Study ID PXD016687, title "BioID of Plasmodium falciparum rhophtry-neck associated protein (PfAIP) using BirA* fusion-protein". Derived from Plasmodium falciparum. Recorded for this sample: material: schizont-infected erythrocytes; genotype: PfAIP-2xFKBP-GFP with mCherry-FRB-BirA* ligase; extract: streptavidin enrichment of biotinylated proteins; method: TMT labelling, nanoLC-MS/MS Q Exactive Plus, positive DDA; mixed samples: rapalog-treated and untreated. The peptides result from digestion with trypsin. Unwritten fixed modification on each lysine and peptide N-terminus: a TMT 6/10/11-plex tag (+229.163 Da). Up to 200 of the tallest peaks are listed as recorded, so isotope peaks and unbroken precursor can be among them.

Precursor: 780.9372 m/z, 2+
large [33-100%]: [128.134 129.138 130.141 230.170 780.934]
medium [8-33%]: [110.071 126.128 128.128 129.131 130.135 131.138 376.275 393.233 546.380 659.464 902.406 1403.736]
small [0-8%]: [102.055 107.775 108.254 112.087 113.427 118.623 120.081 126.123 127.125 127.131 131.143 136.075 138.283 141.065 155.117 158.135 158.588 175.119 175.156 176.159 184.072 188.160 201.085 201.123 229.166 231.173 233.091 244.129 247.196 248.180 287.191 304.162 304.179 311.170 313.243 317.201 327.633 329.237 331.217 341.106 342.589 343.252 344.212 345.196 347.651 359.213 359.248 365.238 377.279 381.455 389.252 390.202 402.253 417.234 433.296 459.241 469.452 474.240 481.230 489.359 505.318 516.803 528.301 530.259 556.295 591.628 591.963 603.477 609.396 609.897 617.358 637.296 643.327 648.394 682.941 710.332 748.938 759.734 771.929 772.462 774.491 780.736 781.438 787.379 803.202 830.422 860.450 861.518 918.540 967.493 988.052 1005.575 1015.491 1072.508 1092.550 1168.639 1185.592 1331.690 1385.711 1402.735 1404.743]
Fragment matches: 376.275 y1 +K, 489.359 y2 +I, 546.380 y3 +G, 659.464 y4 +I, 774.491 y5 +D, 861.518 y6 +S, 918.540 y7 +G, 1005.575 y8 +S, 1168.639 y9 +Y, 393.233 b1 +Y, 556.295 b2 +Y, 643.327 b3 +S, 787.379 b5 +GS, 902.406 b6 +D, 1015.491 b7 +I, 1072.508 b8 +G, 1185.592 b9 +I, 359.248 y1-NH3, 365.238 a1, 528.301 a2, 771.929 prec-H2O 2+, 780.934 prec 2+, 136.075 imm(Y), 230.170 cleaved tag, 126.123 reporter ion, 126.128 reporter ion, 127.125 reporter ion, 127.131 reporter ion, 128.128 reporter ion, 128.134 reporter ion, 129.131 reporter ion, 129.138 reporter ion, 130.135 reporter ion, 130.141 reporter ion, 131.138 reporter ion, 131.143 reporter ion, 231.173 cleaved tag iso1, 377.279 y1 iso1, 781.438 prec 2+ iso1
Proposed sequence: YYSGSDIGIK (confidence 99%)
Modified residues: only the fixed ones; Matched intensity: 82%; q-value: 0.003; Source protein: Sel1 repeat protein (Q25776); Residues: 259-268; Precursor neutral mass: 1559.860 Da; Cleavage: one end was not made by the enzyme; Order not shown by the fragments: none